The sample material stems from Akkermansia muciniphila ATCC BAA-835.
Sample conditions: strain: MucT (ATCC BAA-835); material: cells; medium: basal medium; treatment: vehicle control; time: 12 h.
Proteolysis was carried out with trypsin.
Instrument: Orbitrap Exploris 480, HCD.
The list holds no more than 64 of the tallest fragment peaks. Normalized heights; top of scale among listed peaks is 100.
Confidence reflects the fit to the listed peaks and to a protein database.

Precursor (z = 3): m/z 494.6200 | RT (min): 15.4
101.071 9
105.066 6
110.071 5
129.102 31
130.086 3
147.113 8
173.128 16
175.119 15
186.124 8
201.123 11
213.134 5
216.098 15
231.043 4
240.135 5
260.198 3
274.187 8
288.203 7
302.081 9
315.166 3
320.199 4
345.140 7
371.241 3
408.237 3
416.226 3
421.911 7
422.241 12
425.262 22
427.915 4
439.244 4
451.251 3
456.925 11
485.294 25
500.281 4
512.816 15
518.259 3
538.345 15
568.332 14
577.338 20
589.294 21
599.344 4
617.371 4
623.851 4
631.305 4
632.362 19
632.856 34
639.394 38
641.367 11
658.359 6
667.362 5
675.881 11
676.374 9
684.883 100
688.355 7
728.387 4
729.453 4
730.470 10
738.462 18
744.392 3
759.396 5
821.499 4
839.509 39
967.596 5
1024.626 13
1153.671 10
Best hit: ISQEGKTVTLHLR
Assignment confidence: 0.99
Calculated mass: 1480.8362 Da; Bond coverage: 12 of 12; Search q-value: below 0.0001; Protein match: Thiol:disulfide interchange protein-like protein (Amuc_0343, B2UMX6); Residues the ladder does not order: none
Peak labels: 684.883 -> y12++; 839.509 -> y7; 639.394 -> y5; 632.856 -> y11-NH3++; 425.262 -> y3; 577.338 -> y10++; 632.362 -> y11-H2O++; 738.462 -> y6; 173.128 -> a2; 175.119 -> y1; 216.098 -> int(SQ); 538.345 -> y4; 512.816 -> y9++; 568.332 -> y10-H2O++; 1024.626 -> y9; 456.925 -> y12+++; 641.367 -> y11++; 201.123 -> b2; 675.881 -> y12-H2O++; 1153.671 -> y10; 101.071 -> immonium Q; 676.374 -> y12-NH3++; 186.124 -> int(GK); 288.203 -> y2; 345.140 -> int(SQE); 213.134 -> y3++; 110.071 -> immonium H; 967.596 -> y8; 320.199 -> y5++; 821.499 -> y7-H2O; 427.915 -> y11+++; 408.237 -> y3-NH3; 744.392 -> b7; 315.166 -> int(EGK)